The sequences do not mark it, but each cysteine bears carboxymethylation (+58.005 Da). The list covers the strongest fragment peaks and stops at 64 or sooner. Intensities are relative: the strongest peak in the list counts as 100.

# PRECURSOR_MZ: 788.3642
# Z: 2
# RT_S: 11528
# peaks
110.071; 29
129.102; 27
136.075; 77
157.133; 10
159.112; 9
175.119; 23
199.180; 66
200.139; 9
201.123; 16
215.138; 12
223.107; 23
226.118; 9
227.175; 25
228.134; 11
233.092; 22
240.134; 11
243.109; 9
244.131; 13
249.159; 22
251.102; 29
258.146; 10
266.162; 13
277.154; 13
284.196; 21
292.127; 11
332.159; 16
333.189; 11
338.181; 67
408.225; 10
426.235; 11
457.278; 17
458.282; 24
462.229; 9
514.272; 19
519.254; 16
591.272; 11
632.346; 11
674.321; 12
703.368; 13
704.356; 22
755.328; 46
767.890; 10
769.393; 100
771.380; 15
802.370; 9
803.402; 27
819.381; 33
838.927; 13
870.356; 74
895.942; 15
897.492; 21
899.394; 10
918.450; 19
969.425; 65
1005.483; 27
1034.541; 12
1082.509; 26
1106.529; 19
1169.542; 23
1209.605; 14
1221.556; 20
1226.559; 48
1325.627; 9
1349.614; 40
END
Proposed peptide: YSVGSLVDSQSDYR (prob. 0.90)
Modifications: none
Calculated monoisotopic mass: 1574.7213 Da
Precursor error: -4.7 ppm
Share of listed intensity explained: 40%
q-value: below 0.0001
Assignments: [(136.08, "imm Y"), (870.36, "y7"), (338.18, "y2"), (969.43, "y8"), (1226.56, "y11"), (755.33, "y6"), (251.10, "b2"), (1082.51, "y9"), (223.11, "a2"), (1169.54, "y10"), (175.12, "y1"), (233.09, "b2-H2O"), (332.16, "b3-H2O"), (244.13, "int SVG"), (240.13, "int GSL-H2O"), (258.15, "int GSL"), (1325.63, "y12"), (226.12, "int SVG-H2O")]
Another precursor seems to contribute: IYQNIQDGSLDLNAAESGVQHKPSAPQGGR [z=4] - b2 277.15, y5 514.27, b4 519.25, y8 769.39, y9 897.49, y10 1034.54

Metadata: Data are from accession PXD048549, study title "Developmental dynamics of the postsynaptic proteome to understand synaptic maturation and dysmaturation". Species listed for the study: Callithrix jacchus and Mus musculus. Recorded for this sample: health: normal; time: adult; extract: postsynaptic density fraction. Digested with trypsin. Setup: Q Exactive HF-X, HCD.